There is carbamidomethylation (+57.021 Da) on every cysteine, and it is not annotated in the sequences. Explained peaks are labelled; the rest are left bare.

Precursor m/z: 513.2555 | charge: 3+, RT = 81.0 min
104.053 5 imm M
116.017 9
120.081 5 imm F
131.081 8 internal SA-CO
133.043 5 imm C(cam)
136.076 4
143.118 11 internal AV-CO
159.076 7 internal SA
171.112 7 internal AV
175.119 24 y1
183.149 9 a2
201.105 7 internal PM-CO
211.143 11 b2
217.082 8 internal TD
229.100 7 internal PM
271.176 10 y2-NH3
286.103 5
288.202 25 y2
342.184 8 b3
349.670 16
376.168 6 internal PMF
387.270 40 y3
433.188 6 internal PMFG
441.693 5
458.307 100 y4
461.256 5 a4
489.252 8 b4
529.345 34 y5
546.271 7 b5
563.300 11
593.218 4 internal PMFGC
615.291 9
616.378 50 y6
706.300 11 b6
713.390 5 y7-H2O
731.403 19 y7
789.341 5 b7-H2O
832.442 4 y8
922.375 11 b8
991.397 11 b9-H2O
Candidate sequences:
  LPMFGCTDSAAVLR [secure]
Precursor error: +1.2 ppm | Share of listed intensity explained: 89% | Bonds covered: 12 of 13 | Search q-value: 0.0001 | Precursor neutral mass: 1536.745 Da | Order taken from the database: L1-P2

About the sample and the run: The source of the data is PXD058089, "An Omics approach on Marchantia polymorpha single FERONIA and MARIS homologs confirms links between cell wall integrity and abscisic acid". organism=Marchantia polymorpha. Protein cleavage by trypsin. Acquisition details: instrument Q Exactive Plus, fragmentation HCD.